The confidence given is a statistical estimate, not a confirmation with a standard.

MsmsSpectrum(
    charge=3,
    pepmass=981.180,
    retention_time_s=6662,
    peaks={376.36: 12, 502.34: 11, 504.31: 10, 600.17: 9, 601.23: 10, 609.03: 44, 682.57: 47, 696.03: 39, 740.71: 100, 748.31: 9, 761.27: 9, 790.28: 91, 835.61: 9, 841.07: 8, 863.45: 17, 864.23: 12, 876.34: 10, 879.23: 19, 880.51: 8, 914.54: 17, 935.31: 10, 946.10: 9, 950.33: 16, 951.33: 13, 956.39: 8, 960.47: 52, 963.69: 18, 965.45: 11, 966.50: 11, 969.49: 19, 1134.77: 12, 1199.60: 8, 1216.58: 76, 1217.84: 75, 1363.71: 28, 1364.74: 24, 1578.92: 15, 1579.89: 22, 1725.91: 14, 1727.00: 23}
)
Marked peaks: {"376.36": "y1", "504.31": "y2", "876.34": "y6", "1216.58": "y9", "609.03": "y9(2+)", "1363.71": "y10", "682.57": "y10(2+)", "841.07": "y13(2+)", "879.23": "b7", "740.71": "b13(2+)", "1578.92": "b14", "790.28": "b14(2+)", "1725.91": "b15", "863.45": "b15(2+)", "969.49": "b17(2+)", "1199.60": "y9-NH3", "696.03": "b12-H2O(2+)", "761.27": "y5 or b6-NH3", "960.47": "b8-H2O or b17-H2O(2+)", "1364.74": "y10+i"}
Top candidate: (tmt)-GVGM(ox)GMTVPVSFAVFPNEDGSLQK(tmt) [toss-up, 50%]; else (tmt)-GVGMGM(ox)TVPVSFAVFPNEDGSLQK(tmt) [toss-up, 40%]
From protein: Heme-binding protein 1 (Hebp1, A0A140T8J4) | Protein positions: 73-96 | Taxon: Mus musculus

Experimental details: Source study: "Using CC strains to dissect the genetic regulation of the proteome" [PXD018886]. This sample is of Mus musculus origin. Liver proteomes from male and female mice of 58 Collaborative Cross inbred strains were profiled to study genetic and sex regulation of protein abundance and map protein QTLs. Samples were multiplexed in twelve TMT11plex sets with a pooled reference channel, each fractionated before LC-MS/MS. Sample conditions: material: liver; strain: Collaborative Cross inbred strains (mixed); mixed: 10 Collaborative Cross mice of both sexes plus pooled reference channel. Digest: trypsin. Measured on Orbitrap Fusion Lumos (CID). The fragment scans are low resolution (about ±0.5 m/z).